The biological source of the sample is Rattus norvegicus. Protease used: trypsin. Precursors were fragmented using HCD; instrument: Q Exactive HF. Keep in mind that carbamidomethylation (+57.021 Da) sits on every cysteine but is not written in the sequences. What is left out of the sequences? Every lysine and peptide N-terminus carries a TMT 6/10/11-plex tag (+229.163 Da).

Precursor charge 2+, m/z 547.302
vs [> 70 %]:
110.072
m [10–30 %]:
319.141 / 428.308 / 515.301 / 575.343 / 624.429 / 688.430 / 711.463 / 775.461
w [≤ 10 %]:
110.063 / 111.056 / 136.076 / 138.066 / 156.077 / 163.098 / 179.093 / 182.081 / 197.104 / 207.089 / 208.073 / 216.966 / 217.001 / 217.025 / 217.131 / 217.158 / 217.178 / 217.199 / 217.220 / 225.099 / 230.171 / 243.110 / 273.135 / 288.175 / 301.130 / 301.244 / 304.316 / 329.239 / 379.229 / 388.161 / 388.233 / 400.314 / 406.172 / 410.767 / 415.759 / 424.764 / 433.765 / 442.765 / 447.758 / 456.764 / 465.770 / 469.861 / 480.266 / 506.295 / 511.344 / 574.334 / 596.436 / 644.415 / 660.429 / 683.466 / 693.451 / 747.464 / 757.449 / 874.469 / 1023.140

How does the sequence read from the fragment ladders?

The precursor has m/z 547.302 and charge 2+, which gives a neutral mass of 1092.589 Da.

Reading the y ions from the C-terminus, with water plus a proton (19.018) as the start:
y1 182.081: +163.063 = Y
y2 319.141: +137.060 = H
y3 406.172: +87.031 = S
Taking the last y ion from MH+ leaves 687.42 = a gap that this step does not resolve

b series, read from the N-terminus, starting from a proton (1.007):
b1 329.239: +328.232 = V with the terminal +229.16
b2 428.308: +99.069 = V
b3 575.343: +147.035 = M(+15.99)
b4 688.430: +113.087 = L/I
b5 775.461: +87.031 = S
Last b -> MH+ - H2O (whole peptide): 300.13 = a gap (could be H + Y, or N + W, in either order)

The peptide in the match is VVM[Oxidation]LSHY, at 1092.584 Da by calculation. These steps cannot tell L from I.

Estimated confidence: 0.99
Labelled peaks: imm(H) 110.072 | b(5)-CH4SO 711.463 | y(2) 319.141 | prec-CH4SO 2+ 515.301 | b(5) 775.461 | b(3) 575.343 | b(4)-CH4SO 624.429 | b(4) 688.430 | b(2) 428.308 | b(1) 329.239 | b(3)-CH4SO 511.344 | internal-SH-CO 197.104 | y(3) 406.172 | a(2) 400.314 | b(5)-H2O 757.449 | whole tag 230.171 | internal-SH 225.099 | y(2)-H2O 301.130 | a(1) 301.244 | b(6)-H2O 2+ 447.758 | imm(Y) 136.076 | b(6) 2+ 456.764 | a(4) 660.429 | a(5) 747.464 | y(3)-H2O 388.161 | internal-SH-H2O 207.089 | y(1) 182.081